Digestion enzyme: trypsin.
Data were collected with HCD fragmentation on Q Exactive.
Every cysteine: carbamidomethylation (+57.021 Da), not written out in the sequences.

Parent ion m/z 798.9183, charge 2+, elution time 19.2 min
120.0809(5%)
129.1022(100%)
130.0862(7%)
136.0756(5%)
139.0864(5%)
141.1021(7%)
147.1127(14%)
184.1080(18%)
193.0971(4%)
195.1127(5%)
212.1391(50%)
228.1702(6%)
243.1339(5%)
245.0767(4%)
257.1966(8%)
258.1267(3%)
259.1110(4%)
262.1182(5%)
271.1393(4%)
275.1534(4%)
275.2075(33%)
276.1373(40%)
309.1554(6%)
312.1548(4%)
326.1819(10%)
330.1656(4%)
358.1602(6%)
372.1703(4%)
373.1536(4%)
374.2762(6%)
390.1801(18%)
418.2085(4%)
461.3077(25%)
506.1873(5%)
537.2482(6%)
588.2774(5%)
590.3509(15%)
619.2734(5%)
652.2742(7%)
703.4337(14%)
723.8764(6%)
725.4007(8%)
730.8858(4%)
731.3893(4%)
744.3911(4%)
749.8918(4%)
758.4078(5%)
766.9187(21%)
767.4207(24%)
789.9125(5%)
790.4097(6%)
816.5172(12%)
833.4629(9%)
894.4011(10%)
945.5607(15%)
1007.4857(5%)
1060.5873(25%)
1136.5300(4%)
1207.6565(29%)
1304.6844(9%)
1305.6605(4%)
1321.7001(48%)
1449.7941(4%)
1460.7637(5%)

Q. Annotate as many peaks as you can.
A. [(147.11, "y1"), (275.21, "y2"), (374.28, "y3"), (461.31, "y4"), (590.35, "y5"), (703.43, "y6"), (816.52, "y7"), (945.56, "y8"), (1060.59, "y9"), (1207.66, "y10"), (1321.70, "y11"), (1449.79, "y12"), (725.40, "y12++"), (276.14, "b2"), (390.18, "b3"), (537.25, "b4"), (652.27, "b5"), (894.40, "b7"), (1007.49, "b8"), (1136.53, "b9"), (129.10, "y1-H2O"), (130.09, "y1-NH3"), (257.20, "y2-H2O"), (212.14, "b2-CH4SO"), (258.13, "b2-H2O"), (259.11, "b2-NH3"), (326.18, "b3-CH4SO"), (372.17, "b3-H2O"), (373.15, "b3-NH3"), (588.28, "b5-CH4SO"), (766.92, "precursor-CH4SO++"), (789.91, "precursor-H2O++"), (790.41, "precursor-NH3++"), (228.17, "internal-VK"), (243.13, "internal-EL"), (245.08, "internal-DE"), (262.12, "internal-NF"), (312.15, "internal-LES-H2O"), (330.17, "internal-LES"), (358.16, "internal-DEL"), (506.19, "internal-NFDE"), (120.08, "Imm-F"), (767.42, "precursor-CH4SO++ iso1")]

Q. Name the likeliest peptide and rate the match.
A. M(ox)KNFDELLESVKK - 99%

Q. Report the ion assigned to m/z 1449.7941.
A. The peak at m/z 1449.7941 belongs to y12, i.e. the last 12 residues (KNFDELLESVKK), charge 1+.

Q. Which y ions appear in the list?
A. y1, y2, y3, y4, y5, y6, y7, y8, y9, y10, y11 and y12.